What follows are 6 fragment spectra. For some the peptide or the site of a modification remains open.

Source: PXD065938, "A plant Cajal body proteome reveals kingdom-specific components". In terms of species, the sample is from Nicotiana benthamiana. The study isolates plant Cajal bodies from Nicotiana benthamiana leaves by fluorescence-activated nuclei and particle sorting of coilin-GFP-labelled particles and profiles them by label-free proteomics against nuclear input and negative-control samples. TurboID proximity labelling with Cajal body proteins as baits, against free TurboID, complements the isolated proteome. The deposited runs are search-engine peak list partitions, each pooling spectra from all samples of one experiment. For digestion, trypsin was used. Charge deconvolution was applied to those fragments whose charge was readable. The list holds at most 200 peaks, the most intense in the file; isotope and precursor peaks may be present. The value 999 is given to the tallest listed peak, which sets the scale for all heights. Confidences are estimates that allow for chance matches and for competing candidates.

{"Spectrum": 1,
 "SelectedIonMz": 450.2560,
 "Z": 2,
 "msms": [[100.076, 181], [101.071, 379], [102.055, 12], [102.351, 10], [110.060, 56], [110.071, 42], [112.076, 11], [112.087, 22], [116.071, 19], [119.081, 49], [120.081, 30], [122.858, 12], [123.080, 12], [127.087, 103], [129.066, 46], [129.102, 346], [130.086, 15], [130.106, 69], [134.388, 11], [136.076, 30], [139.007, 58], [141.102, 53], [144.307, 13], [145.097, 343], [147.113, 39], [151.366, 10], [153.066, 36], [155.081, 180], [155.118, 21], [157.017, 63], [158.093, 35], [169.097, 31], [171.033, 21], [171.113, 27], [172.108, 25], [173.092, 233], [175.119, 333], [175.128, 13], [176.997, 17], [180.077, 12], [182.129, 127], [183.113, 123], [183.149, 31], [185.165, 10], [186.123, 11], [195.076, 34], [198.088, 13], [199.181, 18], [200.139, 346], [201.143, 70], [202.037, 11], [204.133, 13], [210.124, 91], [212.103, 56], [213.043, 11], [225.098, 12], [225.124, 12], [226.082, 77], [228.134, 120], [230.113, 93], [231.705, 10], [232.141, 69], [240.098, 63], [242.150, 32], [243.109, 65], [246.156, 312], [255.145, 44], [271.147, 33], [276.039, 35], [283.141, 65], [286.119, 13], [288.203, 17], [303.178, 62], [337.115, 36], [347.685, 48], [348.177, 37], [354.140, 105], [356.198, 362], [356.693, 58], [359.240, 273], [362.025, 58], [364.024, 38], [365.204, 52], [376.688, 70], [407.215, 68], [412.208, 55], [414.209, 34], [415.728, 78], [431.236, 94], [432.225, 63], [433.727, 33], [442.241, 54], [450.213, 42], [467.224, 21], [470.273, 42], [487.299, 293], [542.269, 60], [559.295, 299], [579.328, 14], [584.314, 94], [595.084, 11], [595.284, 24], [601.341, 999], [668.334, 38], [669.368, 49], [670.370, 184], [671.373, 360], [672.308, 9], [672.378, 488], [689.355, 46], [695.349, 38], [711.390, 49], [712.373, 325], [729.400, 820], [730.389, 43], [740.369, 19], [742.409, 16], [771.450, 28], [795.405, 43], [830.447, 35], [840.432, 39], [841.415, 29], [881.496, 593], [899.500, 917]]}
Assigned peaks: 101.07: imm Q, 112.09: imm R-NH3, 158.09: y1-NH3, 171.11: b1, 175.12: y1, 200.14: a2, 201.14: a2 isotope, 210.12: b2-H2O, 228.13: b2, 242.15: int GAL, 243.11: int GQG, 246.16: y2, 303.18: y3, 356.69: y8-NH3^2, 365.20: y8^2, 467.22: b5-NH3, 470.27: y5-NH3, 487.30: y5, 579.33: b6-H2O, 672.38: y7, 712.37: y8-NH3, 729.40: y8, 899.50: p
Peptide: [+42.0106]-KGQGALGAR (prob. 55%); QVIQQQR (prob. 35%)
More than one sequence is compatible with the scan.

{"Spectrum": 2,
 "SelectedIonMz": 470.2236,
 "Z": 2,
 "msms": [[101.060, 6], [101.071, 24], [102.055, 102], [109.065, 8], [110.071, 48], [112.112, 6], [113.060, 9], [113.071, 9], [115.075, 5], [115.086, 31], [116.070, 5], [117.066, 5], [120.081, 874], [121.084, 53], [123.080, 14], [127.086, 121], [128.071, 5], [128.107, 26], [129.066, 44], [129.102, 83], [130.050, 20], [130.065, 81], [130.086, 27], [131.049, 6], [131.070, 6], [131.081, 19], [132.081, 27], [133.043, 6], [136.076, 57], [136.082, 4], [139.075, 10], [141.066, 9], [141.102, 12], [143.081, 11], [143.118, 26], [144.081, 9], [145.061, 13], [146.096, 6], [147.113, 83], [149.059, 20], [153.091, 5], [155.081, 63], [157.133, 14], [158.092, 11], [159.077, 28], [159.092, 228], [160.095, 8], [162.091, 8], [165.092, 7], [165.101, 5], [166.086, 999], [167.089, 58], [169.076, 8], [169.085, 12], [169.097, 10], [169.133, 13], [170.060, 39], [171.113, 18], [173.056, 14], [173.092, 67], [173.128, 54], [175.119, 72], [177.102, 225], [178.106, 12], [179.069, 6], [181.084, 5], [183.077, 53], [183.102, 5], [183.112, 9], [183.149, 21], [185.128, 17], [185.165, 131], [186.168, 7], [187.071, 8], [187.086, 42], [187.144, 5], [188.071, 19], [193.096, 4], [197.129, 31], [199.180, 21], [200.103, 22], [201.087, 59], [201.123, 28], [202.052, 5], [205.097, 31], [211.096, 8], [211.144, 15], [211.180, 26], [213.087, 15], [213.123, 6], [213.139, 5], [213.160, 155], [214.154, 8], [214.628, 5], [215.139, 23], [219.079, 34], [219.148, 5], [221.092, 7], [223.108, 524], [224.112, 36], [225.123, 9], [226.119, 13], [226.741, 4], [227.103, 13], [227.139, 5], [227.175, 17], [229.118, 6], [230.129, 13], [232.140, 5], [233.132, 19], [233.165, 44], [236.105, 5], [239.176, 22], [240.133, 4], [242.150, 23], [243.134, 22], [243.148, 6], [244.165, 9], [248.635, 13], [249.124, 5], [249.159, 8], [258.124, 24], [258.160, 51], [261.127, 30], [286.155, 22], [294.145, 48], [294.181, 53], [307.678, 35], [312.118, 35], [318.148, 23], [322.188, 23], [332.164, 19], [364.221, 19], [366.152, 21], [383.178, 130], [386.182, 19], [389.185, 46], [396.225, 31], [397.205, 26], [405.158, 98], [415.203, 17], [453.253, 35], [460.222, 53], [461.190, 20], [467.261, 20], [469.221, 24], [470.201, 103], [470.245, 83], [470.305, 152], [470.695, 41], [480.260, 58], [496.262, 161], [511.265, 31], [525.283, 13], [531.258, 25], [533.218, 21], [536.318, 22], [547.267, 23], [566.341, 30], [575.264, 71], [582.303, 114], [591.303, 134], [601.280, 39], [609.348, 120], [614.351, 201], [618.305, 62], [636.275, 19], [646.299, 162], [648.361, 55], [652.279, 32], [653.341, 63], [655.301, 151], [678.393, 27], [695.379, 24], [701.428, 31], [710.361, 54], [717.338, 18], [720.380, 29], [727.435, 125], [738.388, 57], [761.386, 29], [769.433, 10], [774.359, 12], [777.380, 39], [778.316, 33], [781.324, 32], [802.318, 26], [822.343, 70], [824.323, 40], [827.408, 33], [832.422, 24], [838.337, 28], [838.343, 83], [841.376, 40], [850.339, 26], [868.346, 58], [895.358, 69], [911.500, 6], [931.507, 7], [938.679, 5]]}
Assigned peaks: 120.08: imm F, 121.08: imm F isotope, 159.09: imm W, 160.10: imm W isotope, 166.09: y1, 167.09: y1 isotope, 200.10: int GAA, 205.10: y2-H2O, 223.11: y2, 224.11: y2 isotope, 230.13: a2, 242.15: int LGA, 258.12: b2, 294.15: y3, 318.15: int M[+15.9949]LG, 332.16: int AM[+15.9949]L, 389.19: int AM[+15.9949]LG, 405.16: b3, 511.27: b5-CH4SO, 547.27: a5, 575.26: b5, 582.30: b6-CH4SO, 618.31: a6, 646.30: b6, 653.34: b7-CH4SO, 710.36: b8-CH4SO, 717.34: b7, 774.36: b8
Peptide: WAM[+15.9949]LGAAGF (prob. 99%)
Chemical formula: C44H62N10O11S | Share of listed intensity explained: 39% | Bonds covered: 6 of 8 | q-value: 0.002 | Peptide ends: one end was not made by the enzyme | Order taken from the database: W1-A2, L4-G5

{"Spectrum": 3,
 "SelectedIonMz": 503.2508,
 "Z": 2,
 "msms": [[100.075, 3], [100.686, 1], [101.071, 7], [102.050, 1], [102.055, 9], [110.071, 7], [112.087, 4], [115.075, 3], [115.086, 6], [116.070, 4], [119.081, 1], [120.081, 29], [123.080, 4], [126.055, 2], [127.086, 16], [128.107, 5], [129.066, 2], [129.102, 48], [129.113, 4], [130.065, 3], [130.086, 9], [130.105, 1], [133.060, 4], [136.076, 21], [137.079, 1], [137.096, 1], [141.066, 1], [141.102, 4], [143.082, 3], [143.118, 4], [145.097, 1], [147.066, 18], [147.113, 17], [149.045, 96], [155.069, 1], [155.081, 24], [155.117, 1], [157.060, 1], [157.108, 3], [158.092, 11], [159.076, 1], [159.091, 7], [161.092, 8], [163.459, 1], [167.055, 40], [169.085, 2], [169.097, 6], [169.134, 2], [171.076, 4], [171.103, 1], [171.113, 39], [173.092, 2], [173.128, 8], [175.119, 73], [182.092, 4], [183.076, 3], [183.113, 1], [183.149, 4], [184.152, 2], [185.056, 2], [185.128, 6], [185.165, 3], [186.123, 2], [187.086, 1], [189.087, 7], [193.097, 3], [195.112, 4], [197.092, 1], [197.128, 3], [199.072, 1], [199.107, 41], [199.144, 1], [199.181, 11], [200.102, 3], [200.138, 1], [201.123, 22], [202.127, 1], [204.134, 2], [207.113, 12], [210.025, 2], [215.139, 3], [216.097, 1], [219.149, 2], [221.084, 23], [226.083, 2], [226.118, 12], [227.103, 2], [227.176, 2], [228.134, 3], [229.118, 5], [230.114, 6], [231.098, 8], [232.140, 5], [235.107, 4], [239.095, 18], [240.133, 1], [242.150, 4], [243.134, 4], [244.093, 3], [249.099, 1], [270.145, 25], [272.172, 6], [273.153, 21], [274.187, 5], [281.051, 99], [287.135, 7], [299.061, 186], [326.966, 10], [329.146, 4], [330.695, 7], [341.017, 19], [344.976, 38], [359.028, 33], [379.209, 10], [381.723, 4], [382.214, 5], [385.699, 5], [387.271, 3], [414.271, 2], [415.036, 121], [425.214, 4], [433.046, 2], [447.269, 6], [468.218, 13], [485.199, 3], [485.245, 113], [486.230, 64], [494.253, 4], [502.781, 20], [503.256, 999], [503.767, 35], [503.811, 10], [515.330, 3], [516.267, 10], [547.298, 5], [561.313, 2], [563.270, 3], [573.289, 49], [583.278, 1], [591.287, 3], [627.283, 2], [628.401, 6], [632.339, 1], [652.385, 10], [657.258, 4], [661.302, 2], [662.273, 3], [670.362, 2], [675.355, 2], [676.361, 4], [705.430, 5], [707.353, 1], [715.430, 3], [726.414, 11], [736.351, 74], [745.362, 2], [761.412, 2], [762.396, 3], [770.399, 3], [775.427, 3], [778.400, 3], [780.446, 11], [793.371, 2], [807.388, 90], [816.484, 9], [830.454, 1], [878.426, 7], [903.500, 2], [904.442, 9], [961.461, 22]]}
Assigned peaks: 100.08: a1, 110.07: imm H, 112.09: imm R-NH3, 120.08: imm F, 129.11: imm R, 136.08: imm Y, 137.08: imm Y isotope, 157.11: y1-H2O, 158.09: y1-NH3, 171.11: a2, 175.12: y1, 199.11: b2, 232.14: y2, 242.15: a3, 270.15: b3, 379.21: y3, 516.27: y4, 573.29: y5, 627.28: b6, 736.35: y6, 807.39: y7, 878.43: y8
Peptide: [+26.0157]-TAAYGHFGR (prob. 40%)

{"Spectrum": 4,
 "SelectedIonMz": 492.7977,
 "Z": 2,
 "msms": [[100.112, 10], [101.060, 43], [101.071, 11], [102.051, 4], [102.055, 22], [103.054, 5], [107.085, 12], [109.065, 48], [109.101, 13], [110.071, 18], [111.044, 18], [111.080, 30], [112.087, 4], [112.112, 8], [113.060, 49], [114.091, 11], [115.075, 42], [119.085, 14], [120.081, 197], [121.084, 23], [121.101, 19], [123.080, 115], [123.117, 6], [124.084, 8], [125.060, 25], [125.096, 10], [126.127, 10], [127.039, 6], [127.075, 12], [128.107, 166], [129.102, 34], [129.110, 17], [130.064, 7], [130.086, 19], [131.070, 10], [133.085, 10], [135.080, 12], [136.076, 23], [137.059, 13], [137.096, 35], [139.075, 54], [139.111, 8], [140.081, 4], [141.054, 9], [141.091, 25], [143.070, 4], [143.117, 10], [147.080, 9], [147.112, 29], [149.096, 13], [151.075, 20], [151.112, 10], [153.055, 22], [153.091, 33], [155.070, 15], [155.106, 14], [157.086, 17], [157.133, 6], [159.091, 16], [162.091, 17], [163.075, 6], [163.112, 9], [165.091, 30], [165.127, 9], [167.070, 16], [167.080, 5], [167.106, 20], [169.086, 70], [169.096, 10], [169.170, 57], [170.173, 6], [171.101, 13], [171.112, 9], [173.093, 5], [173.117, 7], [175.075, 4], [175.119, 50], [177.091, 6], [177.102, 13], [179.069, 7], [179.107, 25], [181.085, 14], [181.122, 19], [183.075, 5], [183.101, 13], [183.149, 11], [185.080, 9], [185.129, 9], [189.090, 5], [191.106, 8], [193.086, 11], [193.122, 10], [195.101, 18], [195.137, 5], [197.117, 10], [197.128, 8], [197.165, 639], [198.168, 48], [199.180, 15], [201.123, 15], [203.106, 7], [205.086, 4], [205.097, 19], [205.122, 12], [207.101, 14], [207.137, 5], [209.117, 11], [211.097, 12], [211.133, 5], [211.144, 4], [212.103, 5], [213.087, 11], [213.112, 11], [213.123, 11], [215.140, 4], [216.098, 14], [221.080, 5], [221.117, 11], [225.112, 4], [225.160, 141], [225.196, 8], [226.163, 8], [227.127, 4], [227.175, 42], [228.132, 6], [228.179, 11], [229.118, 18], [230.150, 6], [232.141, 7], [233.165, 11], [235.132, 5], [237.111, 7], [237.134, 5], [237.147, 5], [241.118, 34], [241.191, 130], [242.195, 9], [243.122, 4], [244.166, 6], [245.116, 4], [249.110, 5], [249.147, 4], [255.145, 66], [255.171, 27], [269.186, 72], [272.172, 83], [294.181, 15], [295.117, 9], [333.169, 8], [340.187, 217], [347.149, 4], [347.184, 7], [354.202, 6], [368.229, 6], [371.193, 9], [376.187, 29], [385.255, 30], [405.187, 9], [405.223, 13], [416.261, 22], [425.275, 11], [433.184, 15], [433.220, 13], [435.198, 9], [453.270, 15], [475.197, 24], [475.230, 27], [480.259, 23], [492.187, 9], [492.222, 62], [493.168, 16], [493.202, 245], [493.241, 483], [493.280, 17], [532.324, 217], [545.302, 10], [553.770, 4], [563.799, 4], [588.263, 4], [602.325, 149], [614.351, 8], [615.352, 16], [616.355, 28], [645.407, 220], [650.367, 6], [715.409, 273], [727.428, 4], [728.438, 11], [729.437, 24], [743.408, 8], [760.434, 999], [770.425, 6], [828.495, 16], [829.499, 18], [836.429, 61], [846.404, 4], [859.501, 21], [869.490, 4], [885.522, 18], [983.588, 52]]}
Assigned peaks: 112.09: imm R-NH3, 120.08: imm F, 121.08: imm F isotope, 175.12: y1, 183.15: int IP-CO, 197.17: a2, 198.17: a2 isotope, 201.12: int DI-CO, 211.14: int IP, 225.16: b2, 226.16: b2 isotope, 229.12: int DI, 255.15: y2-NH3, 272.17: y2, 340.19: b3, 368.23: y3-NH3, 376.19: int DIF, 385.26: y3, 425.28: a4, 453.27: b4, 532.32: y4, 645.41: y5, 743.41: y6-NH3, 760.43: y6, 859.50: y7
Peptide: [+26.0157]-VVDIFIPR (prob. 85%)
Share of listed intensity explained: 43% | Bonds covered: 7 of 7 | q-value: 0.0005 | Order taken from the database: none

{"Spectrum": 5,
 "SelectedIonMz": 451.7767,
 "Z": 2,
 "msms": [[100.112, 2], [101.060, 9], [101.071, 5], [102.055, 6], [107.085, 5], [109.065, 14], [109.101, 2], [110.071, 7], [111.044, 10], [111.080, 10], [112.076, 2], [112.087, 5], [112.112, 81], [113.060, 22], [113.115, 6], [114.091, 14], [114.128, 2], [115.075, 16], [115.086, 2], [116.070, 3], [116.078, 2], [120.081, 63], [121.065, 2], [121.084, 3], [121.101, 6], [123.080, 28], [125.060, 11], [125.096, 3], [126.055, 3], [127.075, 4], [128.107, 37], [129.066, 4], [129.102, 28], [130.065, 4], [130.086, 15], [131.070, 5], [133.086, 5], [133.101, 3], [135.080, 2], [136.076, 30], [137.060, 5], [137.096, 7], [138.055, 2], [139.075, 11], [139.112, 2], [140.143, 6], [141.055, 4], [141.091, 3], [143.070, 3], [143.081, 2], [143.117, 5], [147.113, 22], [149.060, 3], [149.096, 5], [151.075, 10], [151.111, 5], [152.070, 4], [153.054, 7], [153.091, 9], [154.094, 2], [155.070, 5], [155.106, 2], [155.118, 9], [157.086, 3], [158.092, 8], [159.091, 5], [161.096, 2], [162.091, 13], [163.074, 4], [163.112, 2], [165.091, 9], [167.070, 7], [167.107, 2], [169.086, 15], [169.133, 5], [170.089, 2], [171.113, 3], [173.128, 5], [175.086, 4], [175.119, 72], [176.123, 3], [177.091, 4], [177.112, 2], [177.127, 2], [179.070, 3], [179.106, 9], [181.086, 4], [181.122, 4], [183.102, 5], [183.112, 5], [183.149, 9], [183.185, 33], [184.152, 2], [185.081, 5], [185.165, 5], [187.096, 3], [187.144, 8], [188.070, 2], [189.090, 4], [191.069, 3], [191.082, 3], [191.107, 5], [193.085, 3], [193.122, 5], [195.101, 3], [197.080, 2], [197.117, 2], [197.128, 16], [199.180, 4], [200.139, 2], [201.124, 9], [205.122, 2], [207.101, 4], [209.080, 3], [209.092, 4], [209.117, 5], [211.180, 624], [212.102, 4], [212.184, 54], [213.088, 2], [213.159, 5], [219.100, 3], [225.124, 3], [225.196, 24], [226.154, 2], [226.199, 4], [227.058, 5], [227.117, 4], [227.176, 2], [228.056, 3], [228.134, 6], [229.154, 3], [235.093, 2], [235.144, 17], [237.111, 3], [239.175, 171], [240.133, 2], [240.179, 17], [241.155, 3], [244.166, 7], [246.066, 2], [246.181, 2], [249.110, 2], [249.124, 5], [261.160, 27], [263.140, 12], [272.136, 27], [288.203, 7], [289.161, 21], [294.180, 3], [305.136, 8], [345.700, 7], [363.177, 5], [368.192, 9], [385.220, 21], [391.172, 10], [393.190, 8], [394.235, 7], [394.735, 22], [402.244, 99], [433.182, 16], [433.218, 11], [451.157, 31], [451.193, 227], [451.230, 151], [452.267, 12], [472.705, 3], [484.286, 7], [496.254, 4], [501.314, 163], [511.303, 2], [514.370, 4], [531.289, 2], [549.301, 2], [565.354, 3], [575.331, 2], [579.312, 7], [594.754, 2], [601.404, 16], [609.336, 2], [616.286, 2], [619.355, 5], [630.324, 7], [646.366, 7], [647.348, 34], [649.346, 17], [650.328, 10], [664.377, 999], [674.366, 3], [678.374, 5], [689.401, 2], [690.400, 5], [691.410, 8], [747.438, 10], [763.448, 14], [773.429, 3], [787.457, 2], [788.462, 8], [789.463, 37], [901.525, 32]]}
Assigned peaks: 112.09: imm R-NH3, 112.11: a1, 113.12: a1 isotope, 136.08: imm Y, 158.09: y1-NH3, 175.12: y1, 176.12: y1 isotope, 185.17: int VL-CO, 200.14: int LN-CO, 211.18: a2, 212.18: a2 isotope, 213.16: int VL, 228.13: int LN, 235.14: int VY-CO, 239.18: b2, 240.18: b2 isotope, 263.14: int VY, 272.14: y2-NH3, 289.16: y2, 385.22: y3-NH3, 402.24: b3, 484.29: y4-NH3, 501.31: b4, 647.35: y5-NH3, 664.38: y5, 763.45: y6
Peptide: [+26.0157]-LVYVLNR (prob. 80%)

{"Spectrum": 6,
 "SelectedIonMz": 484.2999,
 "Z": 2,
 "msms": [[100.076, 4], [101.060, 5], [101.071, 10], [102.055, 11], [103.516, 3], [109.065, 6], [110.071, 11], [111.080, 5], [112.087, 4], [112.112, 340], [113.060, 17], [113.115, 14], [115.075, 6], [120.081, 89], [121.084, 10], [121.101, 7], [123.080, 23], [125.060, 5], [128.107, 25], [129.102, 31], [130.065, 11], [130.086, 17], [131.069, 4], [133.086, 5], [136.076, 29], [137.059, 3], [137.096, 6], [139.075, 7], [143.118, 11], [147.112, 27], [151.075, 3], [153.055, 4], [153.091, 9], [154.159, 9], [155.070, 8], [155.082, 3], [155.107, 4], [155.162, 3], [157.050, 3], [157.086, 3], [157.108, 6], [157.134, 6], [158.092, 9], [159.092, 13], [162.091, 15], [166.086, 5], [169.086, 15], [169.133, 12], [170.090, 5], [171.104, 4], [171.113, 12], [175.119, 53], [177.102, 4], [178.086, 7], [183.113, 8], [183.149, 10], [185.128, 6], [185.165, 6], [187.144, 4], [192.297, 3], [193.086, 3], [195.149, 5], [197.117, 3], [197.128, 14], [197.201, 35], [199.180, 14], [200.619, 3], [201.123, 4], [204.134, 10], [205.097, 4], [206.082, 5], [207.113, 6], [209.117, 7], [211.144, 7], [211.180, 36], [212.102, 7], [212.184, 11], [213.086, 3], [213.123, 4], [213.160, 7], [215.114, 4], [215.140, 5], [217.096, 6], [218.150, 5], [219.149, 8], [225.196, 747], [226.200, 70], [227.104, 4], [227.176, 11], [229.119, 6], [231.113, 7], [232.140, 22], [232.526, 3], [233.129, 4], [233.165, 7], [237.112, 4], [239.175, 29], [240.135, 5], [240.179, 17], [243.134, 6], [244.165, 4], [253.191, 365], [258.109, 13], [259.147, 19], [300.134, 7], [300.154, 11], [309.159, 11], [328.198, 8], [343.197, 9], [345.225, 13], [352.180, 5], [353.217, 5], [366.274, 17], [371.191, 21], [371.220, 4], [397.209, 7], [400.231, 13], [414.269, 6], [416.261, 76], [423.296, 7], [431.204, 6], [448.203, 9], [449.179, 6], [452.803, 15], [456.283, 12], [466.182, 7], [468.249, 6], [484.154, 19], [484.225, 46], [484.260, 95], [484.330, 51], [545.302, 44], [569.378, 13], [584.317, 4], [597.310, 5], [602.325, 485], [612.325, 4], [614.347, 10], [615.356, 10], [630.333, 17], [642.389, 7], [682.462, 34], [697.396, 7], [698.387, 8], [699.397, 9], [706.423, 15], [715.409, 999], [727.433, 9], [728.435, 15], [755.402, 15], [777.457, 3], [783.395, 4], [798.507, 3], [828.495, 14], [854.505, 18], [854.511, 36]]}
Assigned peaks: 102.06: imm E, 112.09: imm R-NH3, 112.11: a1, 113.12: a1 isotope, 143.12: int LG-CO, 157.11: y1-H2O, 157.13: int AI-CO, 158.09: y1-NH3, 171.11: int LG, 175.12: y1, 185.13: int AI, 199.18: int LL-CO, 215.11: y2-NH3, 225.20: a2, 226.20: a2 isotope, 227.18: int LL, 232.14: y2, 253.19: b2, 258.11: int GEA, 300.15: int LGE, 328.20: y3-NH3, 345.23: y3, 366.27: b3, 371.19: int LGEA, 416.26: y4, 423.30: b4, 545.30: y5, 584.32: y6-H2O, 602.33: y6, 697.40: y7-H2O, 698.39: y7-NH3, 715.41: y7, 828.50: y8
Peptide: [+26.0157]-LLLGEAIGR (prob. 85%)
Share of listed intensity explained: 71% | Bonds covered: 8 of 8 | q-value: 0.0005 | Order taken from the database: none